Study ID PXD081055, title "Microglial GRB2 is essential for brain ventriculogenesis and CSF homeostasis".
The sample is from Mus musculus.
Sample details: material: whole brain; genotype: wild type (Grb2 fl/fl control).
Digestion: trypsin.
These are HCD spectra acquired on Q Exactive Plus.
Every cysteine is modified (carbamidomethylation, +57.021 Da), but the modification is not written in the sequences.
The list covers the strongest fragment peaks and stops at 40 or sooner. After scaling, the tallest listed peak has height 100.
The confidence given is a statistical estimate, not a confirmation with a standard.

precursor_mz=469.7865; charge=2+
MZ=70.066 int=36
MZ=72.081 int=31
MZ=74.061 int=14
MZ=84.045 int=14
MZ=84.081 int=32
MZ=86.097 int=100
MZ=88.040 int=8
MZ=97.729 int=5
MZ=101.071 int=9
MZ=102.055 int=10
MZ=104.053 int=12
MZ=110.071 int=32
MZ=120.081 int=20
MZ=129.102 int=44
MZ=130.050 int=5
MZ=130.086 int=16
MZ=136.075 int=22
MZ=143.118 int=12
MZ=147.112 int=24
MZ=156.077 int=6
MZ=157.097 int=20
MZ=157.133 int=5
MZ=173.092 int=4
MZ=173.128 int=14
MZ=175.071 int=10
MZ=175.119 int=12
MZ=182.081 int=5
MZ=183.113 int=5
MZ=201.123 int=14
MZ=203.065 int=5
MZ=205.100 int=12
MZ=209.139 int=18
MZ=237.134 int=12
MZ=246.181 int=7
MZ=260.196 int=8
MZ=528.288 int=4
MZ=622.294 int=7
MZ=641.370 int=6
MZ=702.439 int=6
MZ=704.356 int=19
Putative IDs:
1. HVILSEIK, probable
Calculated mass: 937.5597 Da
Precursor error: -1.3 ppm
Share of listed intensity explained: 54%
Backbone bonds with an ion: 3 of 7
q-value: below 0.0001
From protein: Ribosome quality control complex subunit TCF25 (Tcf25, Q8R3L2)
Residues: 558-565
Taxon: Mus musculus
Observed mass: 937.558 Da
Assignments: {"y1": 147.112, "y2": 260.196, "y6": 702.439, "b2": 237.134, "y1-H2O": 129.102, "y1-NH3": 130.086, "a2": 209.139, "Imm-V": 72.081, "Imm-E-H2O": 84.045, "Imm-K-NH3": 84.081, "Imm-L/I": 86.097, "Imm-E": 102.055, "Imm-H": 110.071}